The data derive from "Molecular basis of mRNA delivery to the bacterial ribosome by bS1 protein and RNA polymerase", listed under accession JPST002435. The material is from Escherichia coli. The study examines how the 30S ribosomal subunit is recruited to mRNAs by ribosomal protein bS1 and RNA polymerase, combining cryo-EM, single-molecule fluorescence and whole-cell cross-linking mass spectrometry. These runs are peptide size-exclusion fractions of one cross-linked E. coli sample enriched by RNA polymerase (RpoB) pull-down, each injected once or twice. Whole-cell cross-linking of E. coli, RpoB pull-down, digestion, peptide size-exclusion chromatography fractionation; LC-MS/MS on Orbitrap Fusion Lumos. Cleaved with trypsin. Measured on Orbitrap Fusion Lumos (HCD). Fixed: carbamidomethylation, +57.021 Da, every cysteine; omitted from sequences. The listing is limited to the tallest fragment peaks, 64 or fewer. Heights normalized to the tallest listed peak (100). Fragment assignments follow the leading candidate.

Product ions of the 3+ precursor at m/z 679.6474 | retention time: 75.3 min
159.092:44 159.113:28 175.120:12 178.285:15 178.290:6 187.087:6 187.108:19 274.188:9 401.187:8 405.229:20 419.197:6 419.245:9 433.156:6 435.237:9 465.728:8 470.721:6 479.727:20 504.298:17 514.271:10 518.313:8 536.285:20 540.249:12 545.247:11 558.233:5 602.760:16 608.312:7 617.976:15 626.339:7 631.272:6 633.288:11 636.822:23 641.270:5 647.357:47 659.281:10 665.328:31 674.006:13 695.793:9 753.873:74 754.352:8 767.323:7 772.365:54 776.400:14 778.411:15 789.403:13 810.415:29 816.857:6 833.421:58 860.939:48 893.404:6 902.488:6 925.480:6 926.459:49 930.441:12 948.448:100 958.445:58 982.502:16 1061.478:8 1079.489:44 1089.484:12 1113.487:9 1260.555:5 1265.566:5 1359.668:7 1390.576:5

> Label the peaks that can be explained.
y1	175.120
y2	274.188
y3	405.229
y4	504.298
y5	647.357
y6	776.400
y7	833.421
y8	948.448
y9	1079.489
y9++	540.249
y10	1265.566
y10++	633.288
b5	558.233
b6	659.281
b7	772.365
b8	958.445
b8++	479.727
b9	1089.484
b9++	545.247
b10++	602.760
b11++	631.272
b12	1390.576
b12++	695.793
b13++	767.323
b14++	816.857
y8-H2O	930.441
y9-H2O	1061.478
b6-H2O	641.270
b7-H2O	754.352
b8-H2O++	470.721
WMD internal	433.156
imm W	159.092

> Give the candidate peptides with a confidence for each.
AGHEYTLWMDGEE[+14.0157]VMVR
Estimated probability: 0.90